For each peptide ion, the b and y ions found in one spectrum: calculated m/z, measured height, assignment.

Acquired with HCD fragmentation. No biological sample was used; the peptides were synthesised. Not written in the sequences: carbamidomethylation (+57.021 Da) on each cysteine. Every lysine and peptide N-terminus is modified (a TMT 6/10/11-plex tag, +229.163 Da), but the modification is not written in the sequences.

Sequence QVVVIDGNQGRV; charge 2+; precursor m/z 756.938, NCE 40
274.1874, 0.03 "y2";
331.2088, 0.04 "y3";
358.2288, 0.79 "b1";
457.2972, 0.46 "b2";
459.2674, 0.03 "y4";
556.3656, 0.54 "b3";
630.3318, 1.00 "y6";
655.4340, 0.41 "b4";
698.3989, 0.05 "b11^2";
745.3588, 0.14 "y7";
768.5181, 0.14 "b5";
858.4428, 0.13 "y8";
883.5450, 0.18 "b6";
940.5665, 0.06 "b7";
957.5112, 0.16 "y9";
1054.6094, 0.03 "b8";
1056.5796, 0.19 "y10";
1155.6481, 0.12 "y11"

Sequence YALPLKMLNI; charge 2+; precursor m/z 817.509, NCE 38
246.1448, 0.03 "y2";
393.2336, 0.51 "b1";
464.2707, 1.00 "b2";
529.3357, 0.02 "y7^2";
572.8784, 0.42 "b6^2";
577.3547, 0.90 "b3";
638.3986, 0.53 "b7^2";
674.4075, 0.05 "b4";
694.9406, 0.33 "b8^2";
751.9621, 0.42 "b9^2";
787.4915, 0.10 "b5";
847.5273, 0.13 "y5";
960.6113, 0.05 "y6";
1057.6641, 0.68 "y7";
1170.7482, 0.12 "y8";
1241.7853, 0.17 "y9"

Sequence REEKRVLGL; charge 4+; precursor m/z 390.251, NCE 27
132.1019, 1.00 "y1";
189.1234, 0.95 "y2";
193.6393, 0.47 "b1^2";
258.1606, 0.32 "b2^2";
322.6819, 0.42 "b3^2";
334.5430, 0.16 "b4^3";
386.5767, 0.32 "b5^3";
401.2758, 0.11 "y4";
419.5995, 0.11 "b6^3";
457.2942, 0.16 "b7^3";
457.8211, 0.42 "y6^2";
476.3013, 0.53 "b8^3";
522.3423, 0.37 "y7^2";
557.3770, 0.05 "y5";
586.8636, 0.21 "y8^2"

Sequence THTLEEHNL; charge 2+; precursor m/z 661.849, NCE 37
132.1019, 0.02 "y1";
246.1448, 0.09 "y2";
331.2179, 0.13 "b1";
341.7079, 0.04 "b4^2";
383.2037, 0.20 "y3";
406.2292, 0.26 "b5^2";
468.2768, 0.20 "b2";
470.7505, 0.31 "b6^2";
539.2800, 0.41 "b7^2";
569.3245, 0.29 "b3";
596.3014, 0.27 "b8^2";
682.4086, 0.30 "b4";
811.4511, 0.59 "b5";
940.4937, 1.00 "b6";
992.4796, 0.03 "y8"

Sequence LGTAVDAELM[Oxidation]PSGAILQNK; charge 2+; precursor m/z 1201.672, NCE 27
343.2543, 0.25 "b1";
376.2757, 0.25 "y1";
490.3187, 0.38 "y2";
501.3234, 0.12 "b3";
572.3605, 0.25 "b4";
618.3773, 0.25 "y3";
671.4290, 0.38 "b5";
731.4613, 0.38 "y4";
786.4559, 1.00 "b6";
857.4930, 0.12 "b7";
986.5356, 0.25 "b8";
1099.6196, 0.38 "b9";
1156.6887, 0.88 "y9";
1246.6550, 0.38 "b10"

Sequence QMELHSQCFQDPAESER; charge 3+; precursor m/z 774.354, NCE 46
120.0811, 0.09 "immonium F";
175.1190, 0.29 "y1";
304.1616, 0.03 "y2";
358.2288, 0.42 "b1";
391.1936, 0.13 "y3";
434.7310, 0.05 "b5^2";
478.2471, 0.05 "b6^2";
489.2693, 0.32 "b2";
520.2361, 0.03 "y4";
542.2764, 0.01 "b7^2";
618.3119, 1.00 "b3";
688.3260, 0.55 "y6";
731.3959, 0.40 "b4";
803.3530, 0.01 "y7";
868.4548, 0.03 "b5"

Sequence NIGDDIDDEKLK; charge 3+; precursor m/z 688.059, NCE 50
344.2131, 1.00 "b1";
376.2757, 0.37 "y1";
423.8125, 0.01 "y3^2";
457.2972, 0.13 "b2";
488.3338, 0.04 "y4^2";
489.3598, 0.21 "y2";
514.3187, 0.08 "b3";
545.8472, 0.02 "y5^2";
629.3456, 0.22 "b4";
744.3726, 0.34 "b5";
857.4566, 0.02 "b6";
972.4836, 0.06 "b7";
975.6603, 0.01 "y4";
1087.5105, 0.07 "b8";
1216.5531, 0.02 "b9"

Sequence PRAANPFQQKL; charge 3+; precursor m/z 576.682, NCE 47
132.1019, 0.05 "y1";
242.1657, 0.17 "b2^2";
313.2028, 0.16 "b4^2";
370.2242, 0.91 "b5^2";
418.7506, 0.63 "b6^2";
483.3241, 0.11 "b2";
489.3598, 0.40 "y2";
617.4184, 0.30 "y3";
625.3983, 0.19 "b4";
739.4412, 1.00 "b5";
745.4769, 0.18 "y4";
983.5624, 0.09 "b7"

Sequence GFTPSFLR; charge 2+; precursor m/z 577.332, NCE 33
175.1190, 1.00 "y1";
287.1917, 0.14 "b1";
288.2030, 0.06 "y2";
360.7056, 0.01 "y6^2";
434.2601, 0.13 "b2";
435.2714, 0.04 "y3";
535.3077, 0.30 "b3";
619.3562, 0.13 "y5";
719.3926, 0.18 "b5";
720.4039, 0.10 "y6";
866.4610, 0.25 "b6";
867.4723, 0.14 "y7";
979.5450, 0.12 "b7"

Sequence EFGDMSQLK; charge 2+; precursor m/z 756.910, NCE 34
359.2128, 0.74 "b1";
376.2757, 0.78 "y1";
489.3598, 0.44 "y2";
506.2812, 0.26 "b2";
563.3027, 0.10 "b3";
617.4184, 0.08 "y3";
678.3297, 1.00 "b4";
704.4504, 0.13 "y4";
809.3701, 0.13 "b5";
835.4909, 0.33 "y5";
896.4022, 0.11 "b6";
950.5178, 0.05 "y6";
1007.5393, 0.15 "y7";
1024.4607, 0.16 "b7";
1137.5448, 0.16 "b8";
1154.6077, 0.23 "y8"

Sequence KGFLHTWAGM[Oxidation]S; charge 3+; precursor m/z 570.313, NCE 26
106.0499, 0.03 "y1";
253.0853, 0.30 "y2";
294.2177, 0.03 "b1^2";
310.1067, 0.22 "y3";
381.1439, 0.16 "y4";
396.2626, 0.03 "b3^2";
452.8047, 0.12 "b4^2";
521.3341, 0.63 "b5^2";
567.2231, 0.09 "y5";
571.8580, 1.00 "b6^2";
587.4281, 0.01 "b1";
664.8976, 0.48 "b7^2";
668.2708, 0.04 "y6";
700.4162, 0.66 "b8^2";
728.9269, 0.61 "b9^2";
802.4446, 0.03 "b10^2";
904.6021, 0.01 "b4"

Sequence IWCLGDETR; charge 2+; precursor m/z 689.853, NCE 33
175.1190, 0.03 "y1";
276.1666, 0.09 "y2";
343.2543, 0.06 "b1";
405.2092, 0.06 "y3";
529.3336, 0.01 "b2";
689.3643, 0.02 "b3";
690.3417, 1.00 "y6";
802.4483, 0.01 "b4";
850.3723, 0.01 "y7";
974.4967, 0.04 "b6";
1036.4517, 0.04 "y8";
1103.5393, 0.03 "b7"

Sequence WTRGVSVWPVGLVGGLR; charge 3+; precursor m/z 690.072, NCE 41
175.1190, 0.52 "y1";
337.2028, 0.10 "b3^2";
402.2459, 0.17 "y4";
415.2477, 0.05 "b5^2";
416.2495, 0.07 "b1";
434.2742, 0.03 "y9^2";
458.7637, 0.40 "b6^2";
501.3144, 0.19 "y5";
508.2979, 0.24 "b7^2";
517.2972, 0.07 "b2";
601.3376, 0.31 "b8^2";
614.3984, 0.07 "y6";
649.8640, 0.16 "b9^2";
671.4199, 0.74 "y7";
699.3982, 0.09 "b10^2";
727.9089, 0.28 "b11^2";
770.4883, 0.38 "y8";
784.4510, 0.10 "b12^2";
867.5411, 1.00 "y9";
916.5202, 0.16 "b6";
947.5486, 0.28 "b16^2";
1015.5886, 0.22 "b7";
1053.6204, 0.17 "y10";
1201.6680, 0.05 "b8";
1239.7208, 0.09 "y12"

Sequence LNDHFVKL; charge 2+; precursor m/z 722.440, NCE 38
343.2543, 0.28 "b1";
457.2972, 0.14 "b2";
489.3598, 0.38 "y2";
572.3242, 1.00 "b3";
588.4282, 0.25 "y3";
656.8925, 0.24 "b7^2";
709.3831, 0.36 "b4";
735.4966, 0.25 "y4";
856.4515, 0.32 "b5";
872.5555, 0.53 "y5";
955.5199, 0.15 "b6";
987.5825, 0.09 "y6";
1101.6254, 0.10 "y7"